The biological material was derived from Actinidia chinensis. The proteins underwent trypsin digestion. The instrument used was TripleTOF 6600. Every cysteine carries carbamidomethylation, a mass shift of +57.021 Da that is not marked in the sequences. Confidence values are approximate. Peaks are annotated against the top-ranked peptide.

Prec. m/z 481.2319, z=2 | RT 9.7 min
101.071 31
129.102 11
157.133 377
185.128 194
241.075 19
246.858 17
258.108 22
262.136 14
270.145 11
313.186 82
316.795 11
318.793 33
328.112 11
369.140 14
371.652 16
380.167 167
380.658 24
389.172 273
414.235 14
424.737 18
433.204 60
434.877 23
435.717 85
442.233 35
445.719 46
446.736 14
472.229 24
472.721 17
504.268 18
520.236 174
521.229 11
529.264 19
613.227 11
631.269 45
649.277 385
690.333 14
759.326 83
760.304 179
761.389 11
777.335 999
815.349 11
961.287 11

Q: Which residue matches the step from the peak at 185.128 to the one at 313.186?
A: A residue mass of 128.059, that of glutamine (Q), matches the observed gap of 128.058.

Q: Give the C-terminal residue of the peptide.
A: That is lysine (K).

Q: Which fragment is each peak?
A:
262.136: y2
433.204: y4
520.236: y5
649.277: y6
777.335: y7
389.172: y7²⁺
445.719: y8²⁺
185.128: b2
313.186: b3
442.233: b4
529.264: b5
815.349: b8
129.102: y1-H2O
631.269: y6-H2O
759.326: y7-H2O
760.304: y7-NH3
380.167: y7-H2O²⁺
380.658: y7-NH3²⁺
157.133: a2
414.235: a4
472.229: prec-H2O²⁺
472.721: prec-NH3²⁺
258.108: int. QE
101.071: Imm-Q

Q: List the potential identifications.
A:
1. AIQESGNDK	near certain, 99%

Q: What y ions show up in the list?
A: y2, y4, y5, y6, y7 and y8.

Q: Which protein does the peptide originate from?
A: adenylate kinase (CEY00_Acc17174, A0A2R6QL16), residues 93 to 101.

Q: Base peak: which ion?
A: That peak, m/z 777.335, is y7: the last 7 residues (QESGNDK), charge 1+.

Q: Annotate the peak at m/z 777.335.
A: That peak, m/z 777.335, is y7: the last 7 residues (QESGNDK), charge 1+.